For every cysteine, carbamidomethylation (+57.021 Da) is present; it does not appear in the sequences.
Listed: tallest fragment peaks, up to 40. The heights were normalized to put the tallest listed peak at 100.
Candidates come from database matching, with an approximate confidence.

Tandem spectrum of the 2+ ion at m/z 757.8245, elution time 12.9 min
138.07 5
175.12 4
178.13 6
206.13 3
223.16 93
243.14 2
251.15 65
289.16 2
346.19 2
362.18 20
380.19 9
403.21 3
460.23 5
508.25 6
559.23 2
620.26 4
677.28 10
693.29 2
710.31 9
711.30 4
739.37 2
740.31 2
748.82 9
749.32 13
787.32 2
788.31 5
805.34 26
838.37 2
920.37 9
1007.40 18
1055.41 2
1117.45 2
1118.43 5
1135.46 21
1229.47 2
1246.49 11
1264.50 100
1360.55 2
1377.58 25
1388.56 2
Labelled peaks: y1 = 175.12, a2 = 223.16, IE internal = 243.14, b2 = 251.15, y3 = 289.16, y4 = 346.19, b3-H2O = 362.18, b3 = 380.19, y5 = 403.21, y6 = 460.23, b4 = 508.25, y12-H2O 2+ = 559.23, y7 = 620.26, y8 = 677.28, b6-NH3 = 693.29, b6 = 710.31, p-H2O 2+ = 748.82, p-NH3 2+ = 749.32, y9-NH3 = 788.31, y9 = 805.34, b7 = 838.37, y10 = 920.37, y11 = 1007.40, y12-H2O = 1117.45, y12-NH3 = 1118.43, y12 = 1135.46, y13-H2O = 1246.49, y13 = 1264.50, y14-NH3 = 1360.55, y14 = 1377.58
Candidates, best first:
#1 HIEQSDQGCGGGGGR (prob. 99%)
Theoretical neutral mass: 1513.6328 Da
Observed mass: 1513.634 Da

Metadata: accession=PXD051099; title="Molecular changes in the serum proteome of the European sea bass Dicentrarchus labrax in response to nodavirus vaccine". The sample was taken from Dicentrarchus labrax. Conditions of this sample: material: blood serum. Proteins were cut into peptides with trypsin. For these measurements the instrument was Orbitrap Exploris 480.